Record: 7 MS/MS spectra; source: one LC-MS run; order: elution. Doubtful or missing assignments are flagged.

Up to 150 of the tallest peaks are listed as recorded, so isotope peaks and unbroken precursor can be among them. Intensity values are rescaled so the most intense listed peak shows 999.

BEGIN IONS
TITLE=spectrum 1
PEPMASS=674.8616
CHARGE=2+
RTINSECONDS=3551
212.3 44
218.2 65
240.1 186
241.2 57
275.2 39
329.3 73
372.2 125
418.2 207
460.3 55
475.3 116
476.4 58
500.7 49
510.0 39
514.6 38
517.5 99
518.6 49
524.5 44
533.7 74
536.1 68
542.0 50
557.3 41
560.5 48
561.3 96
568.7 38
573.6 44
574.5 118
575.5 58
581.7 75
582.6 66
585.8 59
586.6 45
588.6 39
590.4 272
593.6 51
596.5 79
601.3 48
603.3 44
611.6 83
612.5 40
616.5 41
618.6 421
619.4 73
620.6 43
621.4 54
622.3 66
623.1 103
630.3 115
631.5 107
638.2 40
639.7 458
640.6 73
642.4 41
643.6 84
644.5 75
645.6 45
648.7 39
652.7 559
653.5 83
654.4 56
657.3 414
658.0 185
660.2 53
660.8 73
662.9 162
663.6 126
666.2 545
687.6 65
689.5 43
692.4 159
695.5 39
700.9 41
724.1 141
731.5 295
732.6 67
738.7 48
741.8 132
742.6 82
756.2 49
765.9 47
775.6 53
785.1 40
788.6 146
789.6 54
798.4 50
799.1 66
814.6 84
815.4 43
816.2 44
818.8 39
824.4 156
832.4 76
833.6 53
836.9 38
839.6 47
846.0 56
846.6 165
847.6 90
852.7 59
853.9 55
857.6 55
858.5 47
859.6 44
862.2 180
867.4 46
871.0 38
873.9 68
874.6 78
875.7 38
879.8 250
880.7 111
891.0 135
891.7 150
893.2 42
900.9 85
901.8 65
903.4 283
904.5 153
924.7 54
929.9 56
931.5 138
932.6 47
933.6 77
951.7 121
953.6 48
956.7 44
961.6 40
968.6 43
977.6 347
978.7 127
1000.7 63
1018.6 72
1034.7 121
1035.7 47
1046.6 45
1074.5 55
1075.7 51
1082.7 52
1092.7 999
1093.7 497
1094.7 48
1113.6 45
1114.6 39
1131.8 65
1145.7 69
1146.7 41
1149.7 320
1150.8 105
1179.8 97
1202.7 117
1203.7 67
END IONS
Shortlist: not identified
Observed mass: 1347.709 Da

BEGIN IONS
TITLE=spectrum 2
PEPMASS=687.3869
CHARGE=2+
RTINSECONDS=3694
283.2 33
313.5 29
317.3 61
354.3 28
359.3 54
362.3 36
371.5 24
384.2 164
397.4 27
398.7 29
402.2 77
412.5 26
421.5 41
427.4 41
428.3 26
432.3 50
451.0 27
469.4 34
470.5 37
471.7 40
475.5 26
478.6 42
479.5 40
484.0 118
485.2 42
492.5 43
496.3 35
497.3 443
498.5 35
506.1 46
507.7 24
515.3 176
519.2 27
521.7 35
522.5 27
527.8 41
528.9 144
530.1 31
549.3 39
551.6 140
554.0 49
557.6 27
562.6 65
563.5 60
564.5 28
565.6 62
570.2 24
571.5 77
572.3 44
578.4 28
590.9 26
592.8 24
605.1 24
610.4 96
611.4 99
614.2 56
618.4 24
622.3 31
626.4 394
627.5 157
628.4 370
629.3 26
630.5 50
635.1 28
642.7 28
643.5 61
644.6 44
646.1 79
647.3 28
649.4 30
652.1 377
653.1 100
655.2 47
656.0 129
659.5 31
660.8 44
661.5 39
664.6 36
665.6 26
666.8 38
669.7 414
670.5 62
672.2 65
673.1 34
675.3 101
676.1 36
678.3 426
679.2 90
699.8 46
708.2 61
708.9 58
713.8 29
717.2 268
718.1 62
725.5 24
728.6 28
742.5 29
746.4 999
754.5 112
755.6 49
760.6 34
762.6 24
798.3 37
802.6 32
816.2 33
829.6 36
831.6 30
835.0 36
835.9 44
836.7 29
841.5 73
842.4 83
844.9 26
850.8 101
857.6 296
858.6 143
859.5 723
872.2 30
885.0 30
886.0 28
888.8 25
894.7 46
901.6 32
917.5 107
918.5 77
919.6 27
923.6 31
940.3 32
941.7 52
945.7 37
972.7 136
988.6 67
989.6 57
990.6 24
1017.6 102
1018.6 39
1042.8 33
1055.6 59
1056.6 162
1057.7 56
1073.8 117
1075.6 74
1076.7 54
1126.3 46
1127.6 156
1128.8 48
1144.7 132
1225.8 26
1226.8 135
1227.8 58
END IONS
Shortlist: {"(cam)-ATATIIPSSINTK": "leaning, 65%"}
Observed mass: 1372.759 Da
Fragment assignments: b3-H2O = 283.2, y3 = 362.3, b4-H2O = 384.2, b4 = 402.2, b5-H2O = 497.3, b5 = 515.3, b6-H2O = 610.4, b6 = 628.4, b6 M+1 = 629.3, y6 = 649.4, p-H2O++ = 678.3, b7 = 725.5, y7 = 746.4, y8-H2O = 841.5, y8-NH3 = 842.4, y8 = 859.5, y9 = 972.7, y10-NH3 = 1056.6, y10-NH3 M+1 = 1057.7, y10 = 1073.8, y11-NH3 = 1127.6, y11 = 1144.7

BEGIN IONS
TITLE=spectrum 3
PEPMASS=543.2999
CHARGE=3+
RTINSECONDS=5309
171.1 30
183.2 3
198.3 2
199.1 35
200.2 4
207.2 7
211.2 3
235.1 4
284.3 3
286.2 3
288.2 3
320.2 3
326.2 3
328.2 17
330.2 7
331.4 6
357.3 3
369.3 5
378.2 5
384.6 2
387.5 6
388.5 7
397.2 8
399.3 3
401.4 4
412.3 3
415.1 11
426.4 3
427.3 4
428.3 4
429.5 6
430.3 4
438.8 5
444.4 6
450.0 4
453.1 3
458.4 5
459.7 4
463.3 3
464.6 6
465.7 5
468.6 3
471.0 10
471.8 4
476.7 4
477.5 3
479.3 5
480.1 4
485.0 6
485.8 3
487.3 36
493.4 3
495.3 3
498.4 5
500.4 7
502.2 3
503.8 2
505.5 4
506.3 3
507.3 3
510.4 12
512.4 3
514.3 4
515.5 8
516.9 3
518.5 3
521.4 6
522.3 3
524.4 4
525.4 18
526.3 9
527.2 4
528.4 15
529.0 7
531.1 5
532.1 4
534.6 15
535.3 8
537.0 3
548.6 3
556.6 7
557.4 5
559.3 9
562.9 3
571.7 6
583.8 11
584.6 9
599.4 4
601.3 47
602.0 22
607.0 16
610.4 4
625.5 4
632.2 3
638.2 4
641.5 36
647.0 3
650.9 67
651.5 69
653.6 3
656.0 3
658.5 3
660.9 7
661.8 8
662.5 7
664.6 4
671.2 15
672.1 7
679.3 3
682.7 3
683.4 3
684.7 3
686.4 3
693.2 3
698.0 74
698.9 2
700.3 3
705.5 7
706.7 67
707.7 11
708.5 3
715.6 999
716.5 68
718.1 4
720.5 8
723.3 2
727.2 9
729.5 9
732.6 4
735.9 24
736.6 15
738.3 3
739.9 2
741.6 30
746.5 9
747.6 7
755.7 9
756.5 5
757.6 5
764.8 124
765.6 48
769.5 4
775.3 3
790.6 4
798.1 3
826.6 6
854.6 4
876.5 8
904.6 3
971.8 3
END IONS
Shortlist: {"VVEVDQALLDK(cam)WR": "doubtful, 30%", "VVEVDQALLD(cam)KWR": "doubtful, 5%"}
Observed mass: 1626.878 Da
Fragment assignments for the leading candidate: a2 = 171.1, b2 = 199.1, y9++ = 601.3, y10++ = 650.9, y11++ = 715.6, b7 = 741.6, y12++ = 764.8

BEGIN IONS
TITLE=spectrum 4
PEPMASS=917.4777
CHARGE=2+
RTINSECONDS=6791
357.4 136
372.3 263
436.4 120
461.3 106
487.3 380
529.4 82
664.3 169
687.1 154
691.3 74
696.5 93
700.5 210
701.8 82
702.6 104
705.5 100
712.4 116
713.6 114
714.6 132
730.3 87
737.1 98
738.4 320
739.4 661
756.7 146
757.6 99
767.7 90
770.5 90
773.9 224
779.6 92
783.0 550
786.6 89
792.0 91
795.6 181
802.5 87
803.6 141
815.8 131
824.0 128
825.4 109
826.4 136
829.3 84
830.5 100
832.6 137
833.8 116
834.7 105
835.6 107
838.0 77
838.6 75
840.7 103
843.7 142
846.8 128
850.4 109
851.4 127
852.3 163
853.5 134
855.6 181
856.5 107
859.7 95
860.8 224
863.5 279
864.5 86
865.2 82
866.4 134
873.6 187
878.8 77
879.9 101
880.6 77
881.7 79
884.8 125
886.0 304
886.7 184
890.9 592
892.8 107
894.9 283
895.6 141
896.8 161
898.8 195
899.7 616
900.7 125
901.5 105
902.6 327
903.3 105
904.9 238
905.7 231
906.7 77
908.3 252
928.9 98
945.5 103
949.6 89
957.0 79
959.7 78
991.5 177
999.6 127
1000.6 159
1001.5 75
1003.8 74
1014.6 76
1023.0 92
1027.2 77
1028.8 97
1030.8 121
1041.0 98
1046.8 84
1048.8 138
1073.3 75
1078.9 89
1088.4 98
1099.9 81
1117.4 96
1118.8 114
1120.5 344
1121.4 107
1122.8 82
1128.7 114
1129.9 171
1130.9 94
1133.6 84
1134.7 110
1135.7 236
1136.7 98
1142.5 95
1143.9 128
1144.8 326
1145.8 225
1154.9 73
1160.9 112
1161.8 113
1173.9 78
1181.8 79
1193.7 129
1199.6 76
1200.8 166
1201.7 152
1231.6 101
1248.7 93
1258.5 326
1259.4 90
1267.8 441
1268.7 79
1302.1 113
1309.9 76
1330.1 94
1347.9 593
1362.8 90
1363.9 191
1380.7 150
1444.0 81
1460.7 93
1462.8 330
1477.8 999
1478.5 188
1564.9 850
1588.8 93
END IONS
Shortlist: {"(cam)-VLSPLFEQYNVDPQK": "leaning, 70%"}
Observed mass: 1832.941 Da
Fragment assignments: b3 = 357.4, y3 = 372.3, b4-H2O = 436.4, y4 = 487.3, b6-H2O = 696.5, y6 = 700.5, b6 = 714.6, y12++ = 739.4, y13++ = 783.0, y7 = 863.5, y7 M+1 = 864.5, y8 = 991.5, y9 = 1120.5, y9 M+1 = 1121.4, b9 = 1134.7, b10 = 1248.7, y10 = 1267.8, y10 M+1 = 1268.7, b11 = 1347.9, y11 = 1380.7, y12-NH3 = 1460.7, b12 = 1462.8, y12 = 1477.8, y13 = 1564.9

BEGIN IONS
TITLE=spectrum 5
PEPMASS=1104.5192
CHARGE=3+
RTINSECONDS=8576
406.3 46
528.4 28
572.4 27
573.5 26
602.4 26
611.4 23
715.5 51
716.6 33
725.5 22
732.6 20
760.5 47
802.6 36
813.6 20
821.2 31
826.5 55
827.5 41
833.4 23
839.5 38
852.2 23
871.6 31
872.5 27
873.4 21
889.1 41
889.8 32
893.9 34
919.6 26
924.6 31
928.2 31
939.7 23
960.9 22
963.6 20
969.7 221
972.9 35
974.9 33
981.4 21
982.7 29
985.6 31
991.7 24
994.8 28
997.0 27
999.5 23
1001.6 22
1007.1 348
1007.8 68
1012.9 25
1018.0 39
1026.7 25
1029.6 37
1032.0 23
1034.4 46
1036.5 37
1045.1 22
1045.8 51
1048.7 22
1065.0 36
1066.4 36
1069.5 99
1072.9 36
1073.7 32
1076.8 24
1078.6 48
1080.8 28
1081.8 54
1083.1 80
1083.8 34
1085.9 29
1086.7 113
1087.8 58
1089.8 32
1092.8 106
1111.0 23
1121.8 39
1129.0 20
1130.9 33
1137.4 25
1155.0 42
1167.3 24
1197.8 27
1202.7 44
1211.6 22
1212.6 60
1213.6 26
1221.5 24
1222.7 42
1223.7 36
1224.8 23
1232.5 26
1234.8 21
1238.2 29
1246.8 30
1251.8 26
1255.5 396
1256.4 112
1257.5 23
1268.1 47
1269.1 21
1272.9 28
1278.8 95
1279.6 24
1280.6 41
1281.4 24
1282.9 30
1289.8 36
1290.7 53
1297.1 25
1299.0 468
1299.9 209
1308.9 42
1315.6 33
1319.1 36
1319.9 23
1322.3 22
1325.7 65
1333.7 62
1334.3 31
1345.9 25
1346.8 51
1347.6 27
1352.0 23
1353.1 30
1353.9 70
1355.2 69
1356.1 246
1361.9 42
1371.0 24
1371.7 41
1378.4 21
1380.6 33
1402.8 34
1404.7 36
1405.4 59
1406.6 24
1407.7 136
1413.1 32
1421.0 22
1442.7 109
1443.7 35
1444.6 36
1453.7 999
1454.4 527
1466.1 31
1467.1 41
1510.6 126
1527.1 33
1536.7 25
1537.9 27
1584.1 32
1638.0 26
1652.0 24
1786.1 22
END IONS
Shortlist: {"YELPVISPIDDKGVFTEEGGQFEGMFYDK selected as M+1": "doubtful, 25%", "YELPVISPIDDKGVFTEEGGQ(deam)FEGMFYDK": "doubtful, 25%"}
Observed mass: 3310.536 Da (M+1 peak)
Fragment assignments for the leading candidate: b3 = 406.3, y4 = 572.4, b6 = 715.5, b7 = 802.6, y27+++ = 1007.1, y19++ = 1092.8, y10 = 1221.5, y22++ = 1255.5, y11 = 1278.8, y23++ = 1299.0, y12 = 1407.7, y26++ = 1453.7, y13 = 1536.7, y13 M+1 = 1537.9

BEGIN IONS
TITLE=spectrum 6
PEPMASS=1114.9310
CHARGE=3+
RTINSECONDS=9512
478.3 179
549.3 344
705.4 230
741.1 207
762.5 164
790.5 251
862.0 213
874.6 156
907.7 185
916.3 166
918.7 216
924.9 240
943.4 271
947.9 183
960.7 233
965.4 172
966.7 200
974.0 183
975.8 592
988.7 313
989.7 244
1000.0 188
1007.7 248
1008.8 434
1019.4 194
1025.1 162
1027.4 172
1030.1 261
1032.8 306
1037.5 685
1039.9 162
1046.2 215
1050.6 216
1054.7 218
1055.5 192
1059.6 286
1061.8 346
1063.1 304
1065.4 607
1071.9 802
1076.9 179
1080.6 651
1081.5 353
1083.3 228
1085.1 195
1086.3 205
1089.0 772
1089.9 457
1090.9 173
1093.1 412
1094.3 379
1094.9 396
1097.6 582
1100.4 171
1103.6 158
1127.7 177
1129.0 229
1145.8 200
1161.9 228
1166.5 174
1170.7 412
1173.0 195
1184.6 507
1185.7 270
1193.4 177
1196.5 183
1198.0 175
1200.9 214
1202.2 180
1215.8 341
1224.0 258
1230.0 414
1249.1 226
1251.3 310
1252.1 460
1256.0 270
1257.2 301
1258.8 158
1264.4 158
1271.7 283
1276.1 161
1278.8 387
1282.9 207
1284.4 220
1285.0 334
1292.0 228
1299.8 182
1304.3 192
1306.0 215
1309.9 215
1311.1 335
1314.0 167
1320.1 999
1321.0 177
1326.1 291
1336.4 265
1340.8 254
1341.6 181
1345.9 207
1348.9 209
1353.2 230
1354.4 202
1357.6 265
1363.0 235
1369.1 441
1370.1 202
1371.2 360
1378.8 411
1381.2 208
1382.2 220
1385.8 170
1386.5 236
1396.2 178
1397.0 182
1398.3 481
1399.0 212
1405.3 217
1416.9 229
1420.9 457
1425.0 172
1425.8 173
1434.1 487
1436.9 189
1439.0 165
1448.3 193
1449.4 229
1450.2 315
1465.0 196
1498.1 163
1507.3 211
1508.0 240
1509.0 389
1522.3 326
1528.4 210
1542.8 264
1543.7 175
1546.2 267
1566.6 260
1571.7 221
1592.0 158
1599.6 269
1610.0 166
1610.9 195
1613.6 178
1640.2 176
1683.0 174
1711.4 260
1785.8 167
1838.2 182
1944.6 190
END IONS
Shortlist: no confident match
Observed mass: 3341.771 Da

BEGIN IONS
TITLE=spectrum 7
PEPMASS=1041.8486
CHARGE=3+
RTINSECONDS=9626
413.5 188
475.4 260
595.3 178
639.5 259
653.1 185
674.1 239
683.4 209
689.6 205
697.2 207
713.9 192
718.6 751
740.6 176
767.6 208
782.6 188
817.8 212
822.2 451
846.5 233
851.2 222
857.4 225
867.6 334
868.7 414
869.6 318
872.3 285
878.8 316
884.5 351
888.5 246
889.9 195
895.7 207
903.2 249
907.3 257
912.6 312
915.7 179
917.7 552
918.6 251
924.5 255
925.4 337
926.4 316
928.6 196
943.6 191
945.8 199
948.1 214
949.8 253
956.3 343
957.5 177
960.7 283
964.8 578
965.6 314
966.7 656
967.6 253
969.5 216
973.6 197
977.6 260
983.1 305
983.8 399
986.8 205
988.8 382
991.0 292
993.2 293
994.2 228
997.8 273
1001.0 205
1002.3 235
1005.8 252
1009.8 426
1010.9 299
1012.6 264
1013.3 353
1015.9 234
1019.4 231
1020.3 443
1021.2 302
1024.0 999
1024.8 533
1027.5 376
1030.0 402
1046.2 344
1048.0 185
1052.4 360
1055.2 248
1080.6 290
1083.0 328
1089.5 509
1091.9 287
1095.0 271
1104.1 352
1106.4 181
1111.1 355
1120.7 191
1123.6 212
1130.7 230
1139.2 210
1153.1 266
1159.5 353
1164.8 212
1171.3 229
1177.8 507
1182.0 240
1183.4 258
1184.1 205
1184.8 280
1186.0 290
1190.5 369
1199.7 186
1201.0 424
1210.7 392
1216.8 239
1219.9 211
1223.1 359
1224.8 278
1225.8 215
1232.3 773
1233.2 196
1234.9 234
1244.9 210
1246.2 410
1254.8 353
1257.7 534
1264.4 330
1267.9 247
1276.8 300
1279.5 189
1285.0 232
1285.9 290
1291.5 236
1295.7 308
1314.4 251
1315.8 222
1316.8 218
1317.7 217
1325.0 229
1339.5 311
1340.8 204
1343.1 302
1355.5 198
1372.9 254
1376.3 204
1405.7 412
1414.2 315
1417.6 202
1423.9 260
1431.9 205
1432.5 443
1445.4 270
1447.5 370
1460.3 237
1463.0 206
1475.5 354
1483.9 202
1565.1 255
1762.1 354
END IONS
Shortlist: {"QNSNIELIASEN(deam)FVSEAVMEAQGSVLTNK": "doubtful, 35%", "QNSNIELIASENFVSEAVMEAQGSVLTNK selected as M+1": "doubtful, 35%"}
Observed mass: 3122.524 Da
Fragment assignments for the leading candidate: y4 = 475.4, y7 = 718.6, y15++ or b7-NH3 = 782.6, y8 = 846.5, b8-NH3 = 895.7, b8 = 912.6, y9 = 917.7, y9 M+1 = 918.6, b17++ = 924.5, b9 = 983.8, y19++ = 1027.5, b20++ = 1104.1, y11 = 1177.8, b11 = 1199.7, y23++ = 1219.9, b23++ = 1232.3, y12 = 1276.8, y25++ = 1340.8, b27++ = 1432.5

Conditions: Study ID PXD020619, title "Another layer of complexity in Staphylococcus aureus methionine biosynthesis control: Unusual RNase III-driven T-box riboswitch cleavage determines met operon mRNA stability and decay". In terms of species, the sample is from Staphylococcus aureus subsp. aureus str. Newman. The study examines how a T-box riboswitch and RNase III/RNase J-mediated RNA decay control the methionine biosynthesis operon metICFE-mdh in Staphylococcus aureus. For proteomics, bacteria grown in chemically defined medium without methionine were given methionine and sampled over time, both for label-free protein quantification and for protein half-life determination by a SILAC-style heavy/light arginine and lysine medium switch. Experimental condition: strain: Newman; material: cells; medium: chemically defined medium without methionine; treatment: methionine addition after methionine deprivation; dose: 10 mM methionine; time: 240 min after methionine addition; method: Orbitrap Elite, label-free. Enzyme used for proteolysis: trypsin. Fragmentation = CID. Fragment masses are of low resolution, good to about 0.5 m/z.